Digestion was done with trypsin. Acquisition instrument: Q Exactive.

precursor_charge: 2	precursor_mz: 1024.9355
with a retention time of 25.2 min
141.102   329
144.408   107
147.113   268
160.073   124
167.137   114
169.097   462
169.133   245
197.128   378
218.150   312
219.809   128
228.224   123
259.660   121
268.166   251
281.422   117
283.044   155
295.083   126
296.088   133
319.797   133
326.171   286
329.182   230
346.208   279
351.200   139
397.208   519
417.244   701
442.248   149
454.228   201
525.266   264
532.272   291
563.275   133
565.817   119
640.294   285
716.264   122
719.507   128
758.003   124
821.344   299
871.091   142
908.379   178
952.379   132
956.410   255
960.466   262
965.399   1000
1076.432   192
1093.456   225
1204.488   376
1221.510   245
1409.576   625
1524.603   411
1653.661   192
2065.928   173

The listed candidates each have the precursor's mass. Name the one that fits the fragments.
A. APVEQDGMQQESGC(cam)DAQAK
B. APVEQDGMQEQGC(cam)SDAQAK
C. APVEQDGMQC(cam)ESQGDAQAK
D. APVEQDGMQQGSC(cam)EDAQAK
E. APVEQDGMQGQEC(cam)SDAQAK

D, i.e. APVEQDGMQQGSC(cam)EDAQAK.

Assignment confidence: 0.99
Labelled peaks: 141.102 [a2] | 147.113 [y1] | 169.097 [b2] | 169.133 [internal-PV-CO] | 197.128 [internal-PV] | 218.150 [y2] | 268.166 [b3] | 326.171 [internal-PVE] | 329.182 [y3-NH3] | 346.208 [y3] | 397.208 [b4] | 417.244 [y4] | 454.228 [internal-PVEQ] | 525.266 [b5] | 532.272 [y5] | 640.294 [b6] | 821.344 [y7] | 908.379 [y8] | 956.410 [b9] | 965.399 [y9] | 1076.432 [y10-NH3] | 1093.456 [y10] | 1204.488 [y11-NH3] | 1221.510 [y11] | 1409.576 [y13] | 1524.603 [y14]